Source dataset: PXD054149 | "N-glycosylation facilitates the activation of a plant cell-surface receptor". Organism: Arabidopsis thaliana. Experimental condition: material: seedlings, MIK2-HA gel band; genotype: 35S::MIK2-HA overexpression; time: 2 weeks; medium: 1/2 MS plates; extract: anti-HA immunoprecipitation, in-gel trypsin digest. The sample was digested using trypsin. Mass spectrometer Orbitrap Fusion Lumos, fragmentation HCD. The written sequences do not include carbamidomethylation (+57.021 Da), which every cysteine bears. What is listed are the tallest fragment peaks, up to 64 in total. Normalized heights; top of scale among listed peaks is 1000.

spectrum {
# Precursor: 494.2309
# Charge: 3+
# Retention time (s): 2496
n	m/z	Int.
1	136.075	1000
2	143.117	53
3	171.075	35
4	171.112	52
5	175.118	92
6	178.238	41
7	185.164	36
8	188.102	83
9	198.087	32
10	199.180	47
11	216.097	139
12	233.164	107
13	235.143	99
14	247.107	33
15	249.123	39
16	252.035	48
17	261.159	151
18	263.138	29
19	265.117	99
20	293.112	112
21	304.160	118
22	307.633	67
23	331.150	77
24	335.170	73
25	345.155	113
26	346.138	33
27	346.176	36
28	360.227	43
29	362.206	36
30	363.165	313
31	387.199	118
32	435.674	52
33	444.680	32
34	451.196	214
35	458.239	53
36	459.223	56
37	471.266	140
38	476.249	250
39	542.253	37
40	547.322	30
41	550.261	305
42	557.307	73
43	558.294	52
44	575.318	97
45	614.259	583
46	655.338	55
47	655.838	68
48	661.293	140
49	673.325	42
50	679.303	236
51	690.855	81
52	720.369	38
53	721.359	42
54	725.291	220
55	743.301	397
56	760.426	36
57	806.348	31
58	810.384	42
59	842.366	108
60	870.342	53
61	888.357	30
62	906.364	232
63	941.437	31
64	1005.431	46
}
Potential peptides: {"NTFLVYEYM[Oxidation]ER": "almost certain"}
Mods: oxidation on M9
Elemental formula: C67H97N15O21S
Calculated monoisotopic mass: 1479.6704 Da
Matched intensity: 83%
Backbone bonds with an ion: 9 of 10
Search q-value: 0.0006
Residues the ladder does not order: N1-T2
Annotation:
y1	175.118
y2	304.160
y3	451.196
y4	614.259
y4++	307.633
y5	743.301
y6	906.364
y7	1005.431
b2	216.097
b3	363.165
b4	476.249
b5	575.318
y3-CH4SO	387.199
y4-CH4SO	550.261
y5-CH4SO	679.303
y5-H2O	725.291
y6-CH4SO	842.366
y6-H2O	888.357
y6-H2O++	444.680
y7-CH4SO	941.437
b2-H2O	198.087
b3-H2O	345.155
b3-NH3	346.138
b4-H2O	458.239
b4-NH3	459.223
b5-H2O	557.307
b5-NH3	558.294
b6-H2O	720.369
b6-NH3	721.359
a2	188.102
a3	335.170
a5	547.322
internal FL-CO	233.164
internal VY-CO	235.143
internal TF	249.123
internal FL	261.159
internal VY	263.138
internal YE-CO	265.117
internal YE	293.112
internal FLV	360.227
internal TFL	362.206
imm(Y)	136.075